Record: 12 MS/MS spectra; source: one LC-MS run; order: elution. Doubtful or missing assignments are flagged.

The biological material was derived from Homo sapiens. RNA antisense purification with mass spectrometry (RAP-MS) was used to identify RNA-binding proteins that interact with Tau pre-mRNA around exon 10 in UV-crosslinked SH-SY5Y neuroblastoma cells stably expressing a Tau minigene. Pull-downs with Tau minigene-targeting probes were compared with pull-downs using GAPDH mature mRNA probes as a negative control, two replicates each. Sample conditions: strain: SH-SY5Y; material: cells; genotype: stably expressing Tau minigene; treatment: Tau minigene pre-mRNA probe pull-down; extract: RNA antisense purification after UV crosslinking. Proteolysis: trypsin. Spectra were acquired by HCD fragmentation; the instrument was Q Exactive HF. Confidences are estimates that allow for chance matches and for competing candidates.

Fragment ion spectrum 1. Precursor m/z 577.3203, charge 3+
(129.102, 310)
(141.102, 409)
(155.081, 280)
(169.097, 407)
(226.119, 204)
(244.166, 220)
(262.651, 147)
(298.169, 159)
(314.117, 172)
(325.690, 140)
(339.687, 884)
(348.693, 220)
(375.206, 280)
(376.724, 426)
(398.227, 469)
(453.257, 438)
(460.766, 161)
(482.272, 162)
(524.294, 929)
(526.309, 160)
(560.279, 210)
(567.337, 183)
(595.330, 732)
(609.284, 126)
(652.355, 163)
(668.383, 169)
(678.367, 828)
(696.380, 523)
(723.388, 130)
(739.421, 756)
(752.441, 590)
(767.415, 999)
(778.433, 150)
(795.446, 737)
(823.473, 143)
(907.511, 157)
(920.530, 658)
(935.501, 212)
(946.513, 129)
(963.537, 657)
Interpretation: RGAPAAATAPAPTAHK[+43.0058]AK
Chance of being right: 35%
Identified fragments:
(129.102, 310) (y1-18)
(141.102, 409) (internal AP-28)
(155.081, 280) (?)
(169.097, 407) (internal AP)
(226.119, 204) (internal GAP)
(244.166, 220) (?)
(262.651, 147) (b6(2+))
(298.169, 159) (b7(2+))
(314.117, 172) (?)
(325.690, 140) (?)
(339.687, 884) (b8-18(2+))
(348.693, 220) (b8(2+))
(375.206, 280) (b9-18(2+))
(376.724, 426) (?)
(398.227, 469) (y7(2+))
(453.257, 438) (b5)
(460.766, 161) (?)
(482.272, 162) (y9(2+))
(524.294, 929) (b6)
(526.309, 160) (y4)
(560.279, 210) (?)
(567.337, 183) (a7)
(595.330, 732) (b7)
(609.284, 126) (?)
(652.355, 163) (?)
(668.383, 169) (a8)
(678.367, 828) (b8-18)
(696.380, 523) (b8)
(723.388, 130) (?)
(739.421, 756) (a9)
(752.441, 590) (?)
(767.415, 999) (b9)
(778.433, 150) (?)
(795.446, 737) (y7)
(823.473, 143) (?)
(907.511, 157) (a11)
(920.530, 658) (?)
(935.501, 212) (b11)
(946.513, 129) (y9-17)
(963.537, 657) (y9)

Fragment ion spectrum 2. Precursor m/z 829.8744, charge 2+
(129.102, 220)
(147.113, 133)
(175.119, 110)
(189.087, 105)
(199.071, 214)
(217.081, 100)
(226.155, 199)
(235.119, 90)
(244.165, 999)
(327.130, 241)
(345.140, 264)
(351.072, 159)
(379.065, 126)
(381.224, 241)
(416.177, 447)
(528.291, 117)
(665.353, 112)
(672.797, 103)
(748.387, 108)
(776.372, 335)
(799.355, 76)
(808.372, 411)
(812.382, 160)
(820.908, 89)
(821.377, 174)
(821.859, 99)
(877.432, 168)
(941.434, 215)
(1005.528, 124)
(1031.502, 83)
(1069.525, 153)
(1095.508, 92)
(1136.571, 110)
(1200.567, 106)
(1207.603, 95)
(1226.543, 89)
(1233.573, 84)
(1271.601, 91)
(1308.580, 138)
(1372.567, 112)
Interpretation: DTQAMK[+43.0058]EM[+15.9949]HFHPK
Chance of being right: 80%
Identified fragments:
(129.102, 220) (y1-18)
(147.113, 133) (y1)
(175.119, 110) (?)
(189.087, 105) (a2)
(199.071, 214) (b2-18)
(217.081, 100) (b2)
(226.155, 199) (y2-18)
(235.119, 90) (internal HP)
(244.165, 999) (y2)
(327.130, 241) (b3-18)
(345.140, 264) (b3)
(351.072, 159) (?)
(379.065, 126) (?)
(381.224, 241) (y3)
(416.177, 447) (b4)
(528.291, 117) (y4)
(665.353, 112) (y5)
(672.797, 103) (?)
(748.387, 108) (y6-64)
(776.372, 335) (?)
(799.355, 76) (?)
(808.372, 411) (?)
(812.382, 160) (y6)
(820.908, 89) (?)
(821.377, 174) (?)
(821.859, 99) (?)
(877.432, 168) (y7-64)
(941.434, 215) (y7)
(1005.528, 124) (?)
(1031.502, 83) (?)
(1069.525, 153) (?)
(1095.508, 92) (y8-17)
(1136.571, 110) (?)
(1200.567, 106) (?)
(1207.603, 95) (?)
(1226.543, 89) (y9-17)
(1233.573, 84) (?)
(1271.601, 91) (?)
(1308.580, 138) (?)
(1372.567, 112) (?)

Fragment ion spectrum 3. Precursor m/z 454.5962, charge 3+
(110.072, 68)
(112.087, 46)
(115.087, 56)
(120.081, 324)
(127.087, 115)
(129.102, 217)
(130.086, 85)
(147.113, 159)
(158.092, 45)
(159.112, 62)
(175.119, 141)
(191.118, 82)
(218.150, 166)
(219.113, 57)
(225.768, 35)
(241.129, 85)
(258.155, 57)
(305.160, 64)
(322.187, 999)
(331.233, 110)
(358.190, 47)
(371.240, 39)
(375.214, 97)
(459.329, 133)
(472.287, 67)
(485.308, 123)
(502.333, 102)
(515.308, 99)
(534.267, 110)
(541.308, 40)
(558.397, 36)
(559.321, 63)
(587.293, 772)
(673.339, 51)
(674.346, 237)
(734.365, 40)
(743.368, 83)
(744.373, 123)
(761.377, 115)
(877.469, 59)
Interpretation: TRLTSDSVK[+43.0058]LAK
Chance of being right: 90%
Identified fragments:
(110.072, 68) (?)
(112.087, 46) (imm. R-17)
(115.087, 56) (?)
(120.081, 324) (?)
(127.087, 115) (?)
(129.102, 217) (y1-18)
(130.086, 85) (y1-17)
(147.113, 159) (y1)
(158.092, 45) (?)
(159.112, 62) (?)
(175.119, 141) (?)
(191.118, 82) (?)
(218.150, 166) (y2)
(219.113, 57) (?)
(225.768, 35) (?)
(241.129, 85) (b2-17)
(258.155, 57) (b2)
(305.160, 64) (?)
(322.187, 999) (?)
(331.233, 110) (y3)
(358.190, 47) (?)
(371.240, 39) (b3)
(375.214, 97) (?)
(459.329, 133) (?)
(472.287, 67) (b4)
(485.308, 123) (y4-17)
(502.333, 102) (y4)
(515.308, 99) (?)
(534.267, 110) (?)
(541.308, 40) (b5-18)
(558.397, 36) (?)
(559.321, 63) (b5)
(587.293, 772) (?)
(673.339, 51) (?)
(674.346, 237) (b6)
(734.365, 40) (?)
(743.368, 83) (b7-18)
(744.373, 123) (?)
(761.377, 115) (b7)
(877.469, 59) (?)

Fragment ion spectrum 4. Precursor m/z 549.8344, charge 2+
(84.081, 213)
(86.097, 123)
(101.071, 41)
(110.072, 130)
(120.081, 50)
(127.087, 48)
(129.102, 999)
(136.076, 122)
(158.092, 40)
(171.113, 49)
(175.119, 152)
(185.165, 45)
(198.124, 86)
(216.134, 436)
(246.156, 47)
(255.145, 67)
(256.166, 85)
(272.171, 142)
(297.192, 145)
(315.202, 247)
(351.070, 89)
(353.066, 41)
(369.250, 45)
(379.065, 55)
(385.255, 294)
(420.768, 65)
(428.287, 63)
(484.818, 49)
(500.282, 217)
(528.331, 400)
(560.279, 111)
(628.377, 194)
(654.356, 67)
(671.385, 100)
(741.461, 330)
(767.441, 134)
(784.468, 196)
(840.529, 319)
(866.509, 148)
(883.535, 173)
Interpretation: SKVLK[+43.0058]DLPR
Chance of being right: 90%
Identified fragments:
(84.081, 213) (imm. K-17)
(86.097, 123) (imm. L/I)
(101.071, 41) (?)
(110.072, 130) (?)
(120.081, 50) (?)
(127.087, 48) (?)
(129.102, 999) (?)
(136.076, 122) (?)
(158.092, 40) (y1-17)
(171.113, 49) (?)
(175.119, 152) (y1)
(185.165, 45) (?)
(198.124, 86) (b2-18)
(216.134, 436) (b2)
(246.156, 47) (?)
(255.145, 67) (y2-17)
(256.166, 85) (?)
(272.171, 142) (y2)
(297.192, 145) (b3-18)
(315.202, 247) (b3)
(351.070, 89) (?)
(353.066, 41) (?)
(369.250, 45) (?)
(379.065, 55) (?)
(385.255, 294) (y3)
(420.768, 65) (?)
(428.287, 63) (b4)
(484.818, 49) (?)
(500.282, 217) (y4)
(528.331, 400) (?)
(560.279, 111) (?)
(628.377, 194) (?)
(654.356, 67) (y5-17)
(671.385, 100) (y5)
(741.461, 330) (?)
(767.441, 134) (y6-17)
(784.468, 196) (y6)
(840.529, 319) (?)
(866.509, 148) (y7-17)
(883.535, 173) (y7)

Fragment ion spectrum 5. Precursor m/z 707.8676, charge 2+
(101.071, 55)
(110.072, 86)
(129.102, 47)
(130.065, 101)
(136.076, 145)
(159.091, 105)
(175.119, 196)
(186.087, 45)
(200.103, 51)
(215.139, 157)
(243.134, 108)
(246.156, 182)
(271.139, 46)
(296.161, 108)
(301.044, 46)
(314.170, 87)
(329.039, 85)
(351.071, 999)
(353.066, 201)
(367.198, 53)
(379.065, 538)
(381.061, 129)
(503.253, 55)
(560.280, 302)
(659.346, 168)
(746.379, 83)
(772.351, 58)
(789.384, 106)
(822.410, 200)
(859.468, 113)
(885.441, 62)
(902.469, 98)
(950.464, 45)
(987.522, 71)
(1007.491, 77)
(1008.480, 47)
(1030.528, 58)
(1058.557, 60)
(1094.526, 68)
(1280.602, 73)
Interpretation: ELAAQLNEEAK[+43.0058]R
Chance of being right: 75%
Identified fragments:
(101.071, 55) (imm. Q)
(110.072, 86) (?)
(129.102, 47) (?)
(130.065, 101) (?)
(136.076, 145) (?)
(159.091, 105) (?)
(175.119, 196) (y1)
(186.087, 45) (?)
(200.103, 51) (?)
(215.139, 157) (a2)
(243.134, 108) (b2)
(246.156, 182) (?)
(271.139, 46) (internal AAQ)
(296.161, 108) (b3-18)
(301.044, 46) (?)
(314.170, 87) (b3)
(329.039, 85) (?)
(351.071, 999) (?)
(353.066, 201) (?)
(367.198, 53) (b4-18)
(379.065, 538) (?)
(381.061, 129) (?)
(503.253, 55) (?)
(560.280, 302) (?)
(659.346, 168) (?)
(746.379, 83) (?)
(772.351, 58) (y6-17)
(789.384, 106) (y6)
(822.410, 200) (?)
(859.468, 113) (?)
(885.441, 62) (y7-17)
(902.469, 98) (y7)
(950.464, 45) (?)
(987.522, 71) (?)
(1007.491, 77) (?)
(1008.480, 47) (?)
(1030.528, 58) (y8)
(1058.557, 60) (?)
(1094.526, 68) (?)
(1280.602, 73) (?)

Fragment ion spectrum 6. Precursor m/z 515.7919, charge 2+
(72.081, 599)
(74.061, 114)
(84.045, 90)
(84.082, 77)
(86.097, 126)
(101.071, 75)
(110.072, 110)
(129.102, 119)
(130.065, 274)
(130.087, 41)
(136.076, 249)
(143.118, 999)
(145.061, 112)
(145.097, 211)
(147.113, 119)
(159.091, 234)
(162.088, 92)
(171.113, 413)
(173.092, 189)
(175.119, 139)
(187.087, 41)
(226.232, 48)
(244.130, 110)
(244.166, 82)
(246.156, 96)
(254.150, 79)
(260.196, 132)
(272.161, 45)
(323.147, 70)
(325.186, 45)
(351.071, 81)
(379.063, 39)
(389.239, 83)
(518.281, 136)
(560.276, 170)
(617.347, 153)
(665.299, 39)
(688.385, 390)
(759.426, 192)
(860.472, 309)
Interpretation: GITALQ[+0.9840]ADIK
Chance of being right: 95%
Identified fragments:
(72.081, 599) (?)
(74.061, 114) (imm. T)
(84.045, 90) (?)
(84.082, 77) (imm. K-17)
(86.097, 126) (imm. L/I)
(101.071, 75) (?)
(110.072, 110) (?)
(129.102, 119) (y1-18)
(130.065, 274) (?)
(130.087, 41) (y1-17)
(136.076, 249) (?)
(143.118, 999) (a2)
(145.061, 112) (?)
(145.097, 211) (internal TA-28)
(147.113, 119) (y1)
(159.091, 234) (?)
(162.088, 92) (?)
(171.113, 413) (b2)
(173.092, 189) (internal TA)
(175.119, 139) (?)
(187.087, 41) (?)
(226.232, 48) (?)
(244.130, 110) (?)
(244.166, 82) (a3)
(246.156, 96) (?)
(254.150, 79) (b3-18)
(260.196, 132) (y2)
(272.161, 45) (b3)
(323.147, 70) (?)
(325.186, 45) (b4-18)
(351.071, 81) (?)
(379.063, 39) (?)
(389.239, 83) (?)
(518.281, 136) (?)
(560.276, 170) (?)
(617.347, 153) (?)
(665.299, 39) (?)
(688.385, 390) (y6)
(759.426, 192) (y7)
(860.472, 309) (y8)

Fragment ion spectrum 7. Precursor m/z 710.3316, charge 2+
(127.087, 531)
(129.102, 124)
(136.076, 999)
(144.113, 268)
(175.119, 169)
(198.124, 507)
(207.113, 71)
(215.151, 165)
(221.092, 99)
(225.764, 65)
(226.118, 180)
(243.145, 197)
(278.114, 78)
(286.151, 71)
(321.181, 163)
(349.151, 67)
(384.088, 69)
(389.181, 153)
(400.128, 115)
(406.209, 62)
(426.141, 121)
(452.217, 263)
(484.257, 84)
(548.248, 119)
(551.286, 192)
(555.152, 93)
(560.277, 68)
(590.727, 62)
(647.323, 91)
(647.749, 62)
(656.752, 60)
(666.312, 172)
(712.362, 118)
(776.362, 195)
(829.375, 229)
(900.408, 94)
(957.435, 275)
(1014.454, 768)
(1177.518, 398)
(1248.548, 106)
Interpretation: K[+43.0058]AYGGAYDVMSSK
Chance of being right: 90%
Identified fragments:
(127.087, 531) (?)
(129.102, 124) (y1-18)
(136.076, 999) (imm. Y)
(144.113, 268) (a1)
(175.119, 169) (?)
(198.124, 507) (?)
(207.113, 71) (?)
(215.151, 165) (a2)
(221.092, 99) (internal YG)
(225.764, 65) (?)
(226.118, 180) (b2-17)
(243.145, 197) (b2)
(278.114, 78) (internal YGG)
(286.151, 71) (?)
(321.181, 163) (?)
(349.151, 67) (internal AYGG)
(384.088, 69) (?)
(389.181, 153) (b3-17)
(400.128, 115) (?)
(406.209, 62) (b3)
(426.141, 121) (?)
(452.217, 263) (y4)
(484.257, 84) (?)
(548.248, 119) (?)
(551.286, 192) (y5)
(555.152, 93) (?)
(560.277, 68) (?)
(590.727, 62) (?)
(647.323, 91) (?)
(647.749, 62) (?)
(656.752, 60) (?)
(666.312, 172) (y6)
(712.362, 118) (?)
(776.362, 195) (?)
(829.375, 229) (y7)
(900.408, 94) (y8)
(957.435, 275) (y9)
(1014.454, 768) (y10)
(1177.518, 398) (y11)
(1248.548, 106) (y12)

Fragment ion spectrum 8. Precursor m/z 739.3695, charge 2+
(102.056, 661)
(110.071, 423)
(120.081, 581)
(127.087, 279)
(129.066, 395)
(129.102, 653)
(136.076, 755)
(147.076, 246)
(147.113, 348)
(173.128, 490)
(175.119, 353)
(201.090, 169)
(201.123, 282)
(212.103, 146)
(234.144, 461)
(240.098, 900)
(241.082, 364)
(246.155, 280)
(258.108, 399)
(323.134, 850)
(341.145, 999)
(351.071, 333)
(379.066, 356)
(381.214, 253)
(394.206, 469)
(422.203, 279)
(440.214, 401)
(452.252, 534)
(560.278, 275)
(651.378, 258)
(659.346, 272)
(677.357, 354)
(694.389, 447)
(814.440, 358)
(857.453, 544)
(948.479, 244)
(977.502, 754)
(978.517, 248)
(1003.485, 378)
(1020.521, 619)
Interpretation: EQTVYYAK[+43.0058]AFSK
Chance of being right: 90%
Identified fragments:
(102.056, 661) (a1)
(110.071, 423) (?)
(120.081, 581) (imm. F)
(127.087, 279) (?)
(129.066, 395) (?)
(129.102, 653) (y1-18)
(136.076, 755) (imm. Y)
(147.076, 246) (?)
(147.113, 348) (y1)
(173.128, 490) (internal TV-28)
(175.119, 353) (?)
(201.090, 169) (?)
(201.123, 282) (internal TV)
(212.103, 146) (?)
(234.144, 461) (y2)
(240.098, 900) (b2-18)
(241.082, 364) (b2-17)
(246.155, 280) (?)
(258.108, 399) (b2)
(323.134, 850) (?)
(341.145, 999) (b3-18)
(351.071, 333) (?)
(379.066, 356) (?)
(381.214, 253) (y3)
(394.206, 469) (?)
(422.203, 279) (?)
(440.214, 401) (b4-18)
(452.252, 534) (y4)
(560.278, 275) (?)
(651.378, 258) (?)
(659.346, 272) (?)
(677.357, 354) (y6-17)
(694.389, 447) (y6)
(814.440, 358) (?)
(857.453, 544) (y7)
(948.479, 244) (?)
(977.502, 754) (?)
(978.517, 248) (?)
(1003.485, 378) (y8-17)
(1020.521, 619) (y8)

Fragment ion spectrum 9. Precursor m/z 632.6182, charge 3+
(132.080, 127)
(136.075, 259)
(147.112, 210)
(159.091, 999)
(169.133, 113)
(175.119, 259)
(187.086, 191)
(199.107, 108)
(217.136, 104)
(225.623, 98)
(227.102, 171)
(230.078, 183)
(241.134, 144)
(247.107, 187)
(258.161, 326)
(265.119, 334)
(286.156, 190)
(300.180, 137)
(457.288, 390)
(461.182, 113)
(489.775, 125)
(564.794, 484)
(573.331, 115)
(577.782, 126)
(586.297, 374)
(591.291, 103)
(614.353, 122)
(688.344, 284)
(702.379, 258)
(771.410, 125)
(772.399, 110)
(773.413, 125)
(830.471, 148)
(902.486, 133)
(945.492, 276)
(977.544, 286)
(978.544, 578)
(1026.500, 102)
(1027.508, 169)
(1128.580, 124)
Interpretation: unknown

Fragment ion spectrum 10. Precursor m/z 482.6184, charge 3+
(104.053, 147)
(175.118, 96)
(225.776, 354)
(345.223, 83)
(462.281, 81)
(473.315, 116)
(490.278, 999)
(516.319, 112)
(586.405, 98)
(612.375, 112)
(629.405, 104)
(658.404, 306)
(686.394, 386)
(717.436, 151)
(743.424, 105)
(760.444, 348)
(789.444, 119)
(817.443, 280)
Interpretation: RIGYPVMIK[+43.0058]AVR
Chance of being right: 85%
Identified fragments:
(104.053, 147) (imm. M)
(175.118, 96) (y1)
(225.776, 354) (?)
(345.223, 83) (y3)
(462.281, 81) (a4)
(473.315, 116) (?)
(490.278, 999) (b4)
(516.319, 112) (y4)
(586.405, 98) (?)
(612.375, 112) (y5-17)
(629.405, 104) (y5)
(658.404, 306) (a6)
(686.394, 386) (b6)
(717.436, 151) (?)
(743.424, 105) (y6-17)
(760.444, 348) (y6)
(789.444, 119) (a7)
(817.443, 280) (b7)

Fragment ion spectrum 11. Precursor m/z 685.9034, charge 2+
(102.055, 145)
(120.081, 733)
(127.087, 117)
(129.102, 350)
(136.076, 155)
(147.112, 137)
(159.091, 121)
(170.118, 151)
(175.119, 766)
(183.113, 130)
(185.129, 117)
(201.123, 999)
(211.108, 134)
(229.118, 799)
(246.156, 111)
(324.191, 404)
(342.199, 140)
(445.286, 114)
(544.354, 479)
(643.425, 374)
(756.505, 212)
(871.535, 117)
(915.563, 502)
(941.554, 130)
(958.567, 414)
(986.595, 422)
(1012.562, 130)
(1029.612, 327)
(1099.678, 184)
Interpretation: EVLASDLVVK[+43.0058]VR
Chance of being right: 90%
Identified fragments:
(102.055, 145) (a1)
(120.081, 733) (?)
(127.087, 117) (?)
(129.102, 350) (?)
(136.076, 155) (?)
(147.112, 137) (?)
(159.091, 121) (?)
(170.118, 151) (?)
(175.119, 766) (y1)
(183.113, 130) (?)
(185.129, 117) (internal LA)
(201.123, 999) (a2)
(211.108, 134) (b2-18)
(229.118, 799) (b2)
(246.156, 111) (?)
(324.191, 404) (b3-18)
(342.199, 140) (b3)
(445.286, 114) (y3)
(544.354, 479) (y4)
(643.425, 374) (y5)
(756.505, 212) (y6)
(871.535, 117) (y7)
(915.563, 502) (?)
(941.554, 130) (y8-17)
(958.567, 414) (y8)
(986.595, 422) (?)
(1012.562, 130) (y9-17)
(1029.612, 327) (y9)
(1099.678, 184) (?)

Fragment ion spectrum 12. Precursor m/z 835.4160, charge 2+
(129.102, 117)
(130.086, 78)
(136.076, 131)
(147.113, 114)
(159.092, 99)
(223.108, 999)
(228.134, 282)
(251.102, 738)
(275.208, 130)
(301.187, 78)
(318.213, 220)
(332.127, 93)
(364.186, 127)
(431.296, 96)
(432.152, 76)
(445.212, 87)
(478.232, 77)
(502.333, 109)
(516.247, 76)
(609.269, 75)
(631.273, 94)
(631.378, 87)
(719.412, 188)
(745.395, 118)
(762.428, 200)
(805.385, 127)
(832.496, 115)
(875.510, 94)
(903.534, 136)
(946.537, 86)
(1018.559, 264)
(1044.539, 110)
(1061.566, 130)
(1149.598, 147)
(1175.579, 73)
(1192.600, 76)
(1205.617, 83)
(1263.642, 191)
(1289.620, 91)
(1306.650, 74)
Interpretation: SYLNMDAIMEAIK[+43.0058]K
Chance of being right: 90%
Identified fragments:
(129.102, 117) (y1-18)
(130.086, 78) (y1-17)
(136.076, 131) (imm. Y)
(147.113, 114) (y1)
(159.092, 99) (?)
(223.108, 999) (a2)
(228.134, 282) (internal LN)
(251.102, 738) (b2)
(275.208, 130) (?)
(301.187, 78) (y2-17)
(318.213, 220) (y2)
(332.127, 93) (internal MEA)
(364.186, 127) (b3)
(431.296, 96) (y3)
(432.152, 76) (internal NMDA)
(445.212, 87) (internal AIME)
(478.232, 77) (b4)
(502.333, 109) (y4)
(516.247, 76) (?)
(609.269, 75) (b5)
(631.273, 94) (?)
(631.378, 87) (y5)
(719.412, 188) (?)
(745.395, 118) (y6-17)
(762.428, 200) (?)
(805.385, 127) (?)
(832.496, 115) (?)
(875.510, 94) (?)
(903.534, 136) (?)
(946.537, 86) (y8)
(1018.559, 264) (?)
(1044.539, 110) (y9-17)
(1061.566, 130) (y9)
(1149.598, 147) (?)
(1175.579, 73) (y10-17)
(1192.600, 76) (y10)
(1205.617, 83) (?)
(1263.642, 191) (?)
(1289.620, 91) (y11-17)
(1306.650, 74) (y11)